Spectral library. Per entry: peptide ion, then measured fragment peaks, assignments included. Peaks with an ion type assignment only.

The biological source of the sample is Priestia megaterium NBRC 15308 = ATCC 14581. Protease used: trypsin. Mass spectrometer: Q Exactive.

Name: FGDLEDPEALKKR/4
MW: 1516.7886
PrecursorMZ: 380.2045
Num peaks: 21
120.081 100 Imm-F
157.133 7 internal-AL-28
158.092 4 y1-17
175.119 56 y1
177.102 5 a2
185.128 4 internal-AL
199.108 23 internal-PE-28
205.097 14 b2
227.102 16 internal-PE
298.139 12 internal-PEA
303.214 11 y2
320.123 63 b3
405.212 14 a4
431.307 12 y3
433.207 4 b4
544.393 11 y4
615.429 46 y5
726.461 16 y6-18
744.471 21 y6
841.524 66 y7
956.549 3 y8
ID confidence: confident